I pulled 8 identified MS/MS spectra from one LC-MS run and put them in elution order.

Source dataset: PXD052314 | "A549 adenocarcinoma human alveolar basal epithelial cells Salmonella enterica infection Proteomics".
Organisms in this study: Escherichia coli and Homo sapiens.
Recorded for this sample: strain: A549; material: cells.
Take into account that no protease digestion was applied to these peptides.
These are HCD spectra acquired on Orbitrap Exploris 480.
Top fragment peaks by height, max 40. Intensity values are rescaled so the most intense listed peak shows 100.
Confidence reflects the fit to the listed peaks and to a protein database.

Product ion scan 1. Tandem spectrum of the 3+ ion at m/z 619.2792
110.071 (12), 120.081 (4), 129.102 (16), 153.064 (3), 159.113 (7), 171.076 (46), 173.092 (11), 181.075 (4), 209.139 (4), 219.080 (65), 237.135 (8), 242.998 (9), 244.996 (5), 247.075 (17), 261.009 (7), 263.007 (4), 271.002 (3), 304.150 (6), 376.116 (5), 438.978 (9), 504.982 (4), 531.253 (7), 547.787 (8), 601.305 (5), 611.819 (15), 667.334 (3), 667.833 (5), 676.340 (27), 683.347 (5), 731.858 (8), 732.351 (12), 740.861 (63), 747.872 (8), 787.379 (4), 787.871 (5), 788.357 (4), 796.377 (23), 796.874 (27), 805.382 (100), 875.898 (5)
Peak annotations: 120.08 (imm. F) | 219.08 (a2) | 247.08 (b2) | 376.12 (b3) | 547.79 (y9^2) | 611.82 (y10^2) | 667.33 (y11-H2O^2) | 667.83 (y11-NH3^2) | 676.34 (y11^2) | 731.86 (y12-H2O^2) | 732.35 (y12-NH3^2) | 740.86 (y12^2) | 796.38 (y13-H2O^2) | 796.87 (y13-NH3^2) | 805.38 (y13^2)
Possible identities:
1. DMEEEQAFKRSRNTD (90%)
Mods: none; Monoisotopic mass: 1854.8166 Da; Cleavages seen: 5 of 14

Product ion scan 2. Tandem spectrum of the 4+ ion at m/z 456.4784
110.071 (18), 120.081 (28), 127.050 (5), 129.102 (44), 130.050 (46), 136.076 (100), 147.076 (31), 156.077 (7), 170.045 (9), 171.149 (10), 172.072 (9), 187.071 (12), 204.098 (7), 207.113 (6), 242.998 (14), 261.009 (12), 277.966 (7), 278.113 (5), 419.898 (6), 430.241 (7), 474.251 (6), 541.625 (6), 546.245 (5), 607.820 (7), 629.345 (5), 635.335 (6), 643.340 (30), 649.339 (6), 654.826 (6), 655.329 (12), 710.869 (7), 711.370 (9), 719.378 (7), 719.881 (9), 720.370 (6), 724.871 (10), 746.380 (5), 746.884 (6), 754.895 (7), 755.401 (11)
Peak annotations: 110.07 (imm. H) | 130.05 (y1-NH3) | 136.08 (imm. Y) | 147.08 (y1) | 172.07 (internal NG) | 187.07 (y2-NH3) | 204.10 (y2) | 278.11 (internal YN) | 607.82 (b10^2) | 643.34 (b11^2) | 724.87 (b12^2)
Possible identities:
1. KLIMHNKADYAYNGGQ (90%)
Mods: none; Monoisotopic mass: 1821.8832 Da; Cleavages seen: 5 of 15

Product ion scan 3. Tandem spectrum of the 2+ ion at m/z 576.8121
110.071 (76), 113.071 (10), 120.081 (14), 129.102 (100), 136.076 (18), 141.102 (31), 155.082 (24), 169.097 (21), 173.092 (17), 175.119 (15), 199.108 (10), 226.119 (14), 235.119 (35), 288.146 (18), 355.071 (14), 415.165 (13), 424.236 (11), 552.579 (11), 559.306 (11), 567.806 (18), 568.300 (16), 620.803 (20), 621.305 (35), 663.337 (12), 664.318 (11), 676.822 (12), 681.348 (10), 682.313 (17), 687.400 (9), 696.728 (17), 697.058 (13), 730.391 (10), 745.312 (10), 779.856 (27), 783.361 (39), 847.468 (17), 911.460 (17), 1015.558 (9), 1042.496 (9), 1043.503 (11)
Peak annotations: 110.07 (imm. H) | 120.08 (imm. F) | 235.12 (b2) | 288.15 (b3-H2O) | 424.24 (y8^2) | 567.81 (precursor-H2O^2) | 568.30 (precursor-NH3^2) | 664.32 (b6) | 847.47 (y8) | 1015.56 (y10)
Possible identities:
1. HPAPNFKATAV (90%)
Mods: none; Monoisotopic mass: 1151.6087 Da; Cleavages seen: 4 of 10
Probable second peptide in the scan: APGMEPTMKTNTYER/3 at m/z 575.94, with 169.10 (b2) | 175.12 (y1) | 226.12 (b3) | 682.31 (y5) | 783.36 (y6) | 911.46 (y7) | 1042.50 (y8)

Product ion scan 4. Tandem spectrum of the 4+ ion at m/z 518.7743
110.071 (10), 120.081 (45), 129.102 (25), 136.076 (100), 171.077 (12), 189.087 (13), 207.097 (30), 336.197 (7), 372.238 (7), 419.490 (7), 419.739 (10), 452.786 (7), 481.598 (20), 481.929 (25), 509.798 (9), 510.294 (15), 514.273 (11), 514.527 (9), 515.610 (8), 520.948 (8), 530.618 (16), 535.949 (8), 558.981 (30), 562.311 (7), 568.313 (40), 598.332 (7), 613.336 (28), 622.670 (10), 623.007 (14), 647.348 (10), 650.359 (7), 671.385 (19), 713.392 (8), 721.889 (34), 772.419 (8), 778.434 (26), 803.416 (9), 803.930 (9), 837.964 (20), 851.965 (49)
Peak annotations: 120.08 (imm. F) | 136.08 (imm. Y) | 189.09 (y2-H2O) | 207.10 (y2) | 336.20 (b6^2) | 372.24 (b3) | 481.60 (b13^3) | 481.93 (b13^3 iso1) | 514.27 (precursor-H2O^4) | 514.53 (precursor-NH3^4) | 568.31 (b15^3) | 622.67 (b16^3) | 623.01 (b16^3 iso1) | 671.39 (b6) | 721.89 (b13^2) | 778.43 (b14^2) | 851.97 (b15^2)
Possible identities:
1. RSKIADGSVKREDIFYTS (90%)
Mods: none; Monoisotopic mass: 2071.0698 Da; Cleavages seen: 6 of 17

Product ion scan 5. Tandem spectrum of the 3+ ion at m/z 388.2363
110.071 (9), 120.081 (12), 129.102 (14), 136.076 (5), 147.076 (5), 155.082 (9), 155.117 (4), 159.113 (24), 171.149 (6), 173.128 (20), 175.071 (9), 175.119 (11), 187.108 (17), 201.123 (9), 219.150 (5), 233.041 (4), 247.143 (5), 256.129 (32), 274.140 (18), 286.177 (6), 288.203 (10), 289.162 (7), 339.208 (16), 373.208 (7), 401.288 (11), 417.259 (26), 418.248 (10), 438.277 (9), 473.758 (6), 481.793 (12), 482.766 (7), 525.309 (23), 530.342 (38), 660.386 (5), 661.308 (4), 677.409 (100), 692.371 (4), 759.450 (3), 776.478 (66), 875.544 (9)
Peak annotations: 120.08 (imm. F) | 147.08 (internal SS-CO) | 159.11 (internal SV-CO) | 173.13 (a2) | 175.07 (internal SS) | 175.12 (y1) | 187.11 (internal SV) | 201.12 (b2) | 219.15 (internal VF-CO) | 247.14 (internal VF) | 256.13 (internal SSV-H2O) | 274.14 (internal SSV) | 286.18 (internal SVV) | 289.16 (y2) | 339.21 (y5^2) | 373.21 (internal SSVV) | 417.26 (y3) | 438.28 (y7^2) | 481.79 (y8^2) | 525.31 (y9^2) | 530.34 (y4) | 660.39 (y5-NH3) | 677.41 (y5) | 759.45 (y6-NH3) | 776.48 (y6) | 875.54 (y7)
Possible identities:
1. LSSVVFIKNR (99%)
Mods: none; Monoisotopic mass: 1161.6870 Da; Cleavages seen: 9 of 9

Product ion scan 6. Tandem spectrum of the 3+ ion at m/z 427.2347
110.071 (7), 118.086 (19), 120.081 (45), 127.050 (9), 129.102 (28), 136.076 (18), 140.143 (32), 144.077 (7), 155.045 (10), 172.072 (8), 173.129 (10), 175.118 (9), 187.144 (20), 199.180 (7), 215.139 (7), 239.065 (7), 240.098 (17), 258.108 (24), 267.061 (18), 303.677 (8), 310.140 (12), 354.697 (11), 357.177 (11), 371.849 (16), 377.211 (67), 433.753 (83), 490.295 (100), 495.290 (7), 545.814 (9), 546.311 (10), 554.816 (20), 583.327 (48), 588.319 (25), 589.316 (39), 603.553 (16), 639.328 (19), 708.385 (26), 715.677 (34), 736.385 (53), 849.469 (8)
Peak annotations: 120.08 (imm. F) | 144.08 (a2) | 155.05 (b2-NH3) | 172.07 (b2) | 175.12 (y1) | 303.68 (y4^2) | 377.21 (y5^2) | 433.75 (y6^2) | 490.30 (y7^2) | 545.81 (y8-H2O^2) | 546.31 (y8-H2O^2 iso1) | 554.82 (y8^2) | 583.33 (y9^2) | 589.32 (y4-NH3) | 736.39 (y5-NH3) | 849.47 (y6-NH3)
Possible identities:
1. NGELLFFRQR (99%)
Mods: none; Monoisotopic mass: 1278.6833 Da; Cleavages seen: 7 of 9

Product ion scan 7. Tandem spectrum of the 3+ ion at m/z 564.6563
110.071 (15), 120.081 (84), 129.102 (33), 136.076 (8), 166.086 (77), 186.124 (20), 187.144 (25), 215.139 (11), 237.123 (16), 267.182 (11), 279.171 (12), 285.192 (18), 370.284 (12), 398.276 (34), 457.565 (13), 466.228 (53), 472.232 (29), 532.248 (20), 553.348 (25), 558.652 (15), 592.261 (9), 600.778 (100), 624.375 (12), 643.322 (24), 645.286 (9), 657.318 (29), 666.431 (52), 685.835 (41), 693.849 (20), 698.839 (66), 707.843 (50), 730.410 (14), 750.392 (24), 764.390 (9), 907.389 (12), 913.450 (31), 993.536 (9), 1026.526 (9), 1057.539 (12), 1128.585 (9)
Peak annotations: 110.07 (imm. H) | 215.14 (y2-H2O) | 553.35 (b5) | 558.65 (precursor-H2O^3) | 666.43 (b6) | 730.41 (b14^2) | 913.45 (y9) | 1026.53 (y10)
Possible identities:
1. [Acetyl]-AARVLIIGSGGREHTL (90%)
Mods: acetylation on the N-terminus; Monoisotopic mass: 1690.9479 Da; Cleavages seen: 4 of 15

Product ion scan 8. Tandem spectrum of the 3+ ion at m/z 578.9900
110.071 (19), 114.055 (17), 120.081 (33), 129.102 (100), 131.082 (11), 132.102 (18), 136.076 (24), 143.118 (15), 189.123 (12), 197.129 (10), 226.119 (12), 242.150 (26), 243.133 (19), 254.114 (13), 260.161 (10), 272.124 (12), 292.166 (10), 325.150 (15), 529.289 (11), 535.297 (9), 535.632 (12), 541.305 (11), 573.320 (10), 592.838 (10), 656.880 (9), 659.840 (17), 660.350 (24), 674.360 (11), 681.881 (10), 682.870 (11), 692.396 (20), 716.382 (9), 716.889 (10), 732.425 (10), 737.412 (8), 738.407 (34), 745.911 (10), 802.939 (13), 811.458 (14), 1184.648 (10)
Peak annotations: 114.06 (b1) | 132.10 (y1) | 136.08 (imm. Y) | 242.15 (y2-H2O) | 243.13 (y2-NH3) | 254.11 (b3-H2O) | 260.16 (y2) | 272.12 (b3) | 325.15 (b4-H2O) | 573.32 (precursor-NH3^3) | 674.36 (b12^2) | 732.43 (y12^2) | 738.41 (b13^2) | 802.94 (y14-NH3^2) | 811.46 (y14^2) | 1184.65 (b11)
Possible identities:
1. [Acetyl]-AGTALKRLMAEYKQL (90%)
Mods: acetylation on the N-terminus; Monoisotopic mass: 1733.9498 Da; Cleavages seen: 6 of 14